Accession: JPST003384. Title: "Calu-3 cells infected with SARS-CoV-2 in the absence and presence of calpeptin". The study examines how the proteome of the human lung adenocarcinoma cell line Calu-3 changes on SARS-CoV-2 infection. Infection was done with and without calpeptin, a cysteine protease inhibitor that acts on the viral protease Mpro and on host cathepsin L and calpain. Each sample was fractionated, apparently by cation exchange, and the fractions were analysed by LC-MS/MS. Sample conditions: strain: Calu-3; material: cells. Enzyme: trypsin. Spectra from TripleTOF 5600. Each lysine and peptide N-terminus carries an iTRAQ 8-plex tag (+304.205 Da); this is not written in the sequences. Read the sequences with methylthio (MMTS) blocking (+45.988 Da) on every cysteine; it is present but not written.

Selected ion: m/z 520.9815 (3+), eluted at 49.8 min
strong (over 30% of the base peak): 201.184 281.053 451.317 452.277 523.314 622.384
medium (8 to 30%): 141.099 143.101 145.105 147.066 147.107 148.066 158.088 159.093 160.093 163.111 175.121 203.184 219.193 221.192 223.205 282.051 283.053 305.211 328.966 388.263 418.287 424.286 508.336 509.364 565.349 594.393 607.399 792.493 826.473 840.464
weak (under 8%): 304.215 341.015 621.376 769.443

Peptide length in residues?
The peptide is 9 residues long.

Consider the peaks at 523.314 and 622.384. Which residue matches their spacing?
Difference 99.070, in line with valine (V) (residue mass 99.068).

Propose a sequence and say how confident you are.
* FAVFGLGNK	99%

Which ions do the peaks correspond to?
305.211 -> tag ion; 424.286 -> a(1); 451.317 -> y(1); 452.277 -> b(1); 523.314 -> b(2); 594.393 -> a(3); 622.384 -> b(3); 769.443 -> b(4); 792.493 -> y(5); 826.473 -> b(5)

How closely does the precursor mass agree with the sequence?
The expected m/z is 520.9835, making the error -3.7 ppm.

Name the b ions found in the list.
b1, b2, b3, b4 and b5.

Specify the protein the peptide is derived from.
NADPH--cytochrome P450 reductase (POR, P16435), residues 168 to 176.